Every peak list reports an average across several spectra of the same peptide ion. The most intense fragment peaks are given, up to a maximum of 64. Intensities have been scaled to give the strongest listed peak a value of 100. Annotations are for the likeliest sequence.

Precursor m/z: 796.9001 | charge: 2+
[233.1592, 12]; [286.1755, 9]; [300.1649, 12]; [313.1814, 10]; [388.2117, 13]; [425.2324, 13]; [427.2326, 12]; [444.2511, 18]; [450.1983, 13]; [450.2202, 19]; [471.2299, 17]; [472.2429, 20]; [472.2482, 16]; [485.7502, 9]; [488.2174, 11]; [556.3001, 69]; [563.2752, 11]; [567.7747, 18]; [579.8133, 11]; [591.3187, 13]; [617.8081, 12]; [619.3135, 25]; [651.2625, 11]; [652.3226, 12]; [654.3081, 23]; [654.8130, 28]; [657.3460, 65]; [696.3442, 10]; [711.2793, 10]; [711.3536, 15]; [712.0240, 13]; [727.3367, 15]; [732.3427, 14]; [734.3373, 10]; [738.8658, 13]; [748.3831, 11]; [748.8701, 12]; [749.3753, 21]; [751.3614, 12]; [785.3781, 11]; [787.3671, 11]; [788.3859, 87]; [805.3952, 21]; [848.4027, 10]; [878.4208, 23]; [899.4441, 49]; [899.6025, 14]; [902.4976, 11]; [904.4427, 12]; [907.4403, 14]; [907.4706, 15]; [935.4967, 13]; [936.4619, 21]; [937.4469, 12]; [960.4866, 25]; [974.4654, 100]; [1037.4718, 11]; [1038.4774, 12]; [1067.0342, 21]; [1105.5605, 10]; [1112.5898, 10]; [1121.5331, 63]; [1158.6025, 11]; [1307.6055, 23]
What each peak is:
286.1755	b3
300.1649	int(IW)
313.1814	y3-H2O
444.2511	a4
472.2482	b4
556.3001	y5
591.3187	a5
619.3135	b5
651.2625	int(WFWM)
654.3081	y10++
654.8130	y10++ isotope
657.3460	y6
788.3859	y7
805.3952	b6
974.4654	y8
1037.4718	b8
1038.4774	b8 isotope
1121.5331	y9
1307.6055	y10
Best hit: TAIWFWMTPQSPK 99%
Chemical formula: C77H109N17O18S
Monoisotopic mass: 1591.7857 Da
Intensity explained: 49%
Order taken from the database: T1-I3, P9-K13

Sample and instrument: This one is from Zea mays. Fragmentation | CID.